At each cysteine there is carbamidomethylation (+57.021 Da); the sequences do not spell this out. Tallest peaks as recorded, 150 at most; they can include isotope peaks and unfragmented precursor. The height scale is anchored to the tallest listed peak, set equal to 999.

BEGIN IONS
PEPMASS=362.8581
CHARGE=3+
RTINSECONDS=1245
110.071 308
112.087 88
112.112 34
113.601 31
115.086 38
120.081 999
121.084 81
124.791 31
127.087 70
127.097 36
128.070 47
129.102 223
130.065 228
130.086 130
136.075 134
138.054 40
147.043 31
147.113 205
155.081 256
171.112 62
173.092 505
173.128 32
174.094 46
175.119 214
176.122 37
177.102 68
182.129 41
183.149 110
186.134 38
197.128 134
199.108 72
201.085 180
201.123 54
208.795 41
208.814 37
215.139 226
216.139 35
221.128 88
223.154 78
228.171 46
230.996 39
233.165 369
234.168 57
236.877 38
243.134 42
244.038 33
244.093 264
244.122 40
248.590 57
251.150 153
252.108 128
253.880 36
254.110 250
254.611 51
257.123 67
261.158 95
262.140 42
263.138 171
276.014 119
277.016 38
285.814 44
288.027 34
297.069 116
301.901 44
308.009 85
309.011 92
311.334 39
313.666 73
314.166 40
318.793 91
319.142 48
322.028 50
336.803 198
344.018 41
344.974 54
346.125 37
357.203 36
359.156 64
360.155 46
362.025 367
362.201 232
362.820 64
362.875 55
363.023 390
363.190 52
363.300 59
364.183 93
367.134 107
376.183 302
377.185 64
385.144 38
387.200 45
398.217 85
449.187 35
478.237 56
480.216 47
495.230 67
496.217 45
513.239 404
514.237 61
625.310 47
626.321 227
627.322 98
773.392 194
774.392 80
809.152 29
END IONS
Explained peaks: 120.081 [imm F]; 173.092 [a2]; 513.239 [y4]; 110.071 [imm H]; 376.183 [y3]; 626.321 [y5]; 129.102 [y1-H2O]; 147.113 [y1]; 773.392 [y6]; 201.085 [b2]; 130.086 [y1-NH3]; 367.134 [internal HND]; 627.322 [y5 isotope]; 398.217 [internal FLH]; 121.084 [imm F isotope]; 774.392 [y6 isotope]; 313.666 [y5++]; 495.230 [y4-H2O]; 257.123 [y4++]; 377.185 [y3 isotope]; 359.156 [y3-NH3]; 480.216 [internal LHND]; 174.094 [a2 isotope]; 387.200 [y6++]; 496.217 [y4-NH3]; 262.140 [y2]; 314.166 [y5++ isotope]
Peptide: AELFLHNDK (prob. 99%)
Modifications: none; Molecular formula: C49H75N13O15; Mass error: +1.8 ppm; Share of listed intensity explained: 40%; Bond coverage: 7 of 8; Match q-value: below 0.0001; Measured neutral mass: 1085.552 Da; Residues whose order the peaks leave open: A1-E2

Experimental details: Protein digestion was performed with trypsin. Acquisition: HCD on Q Exactive.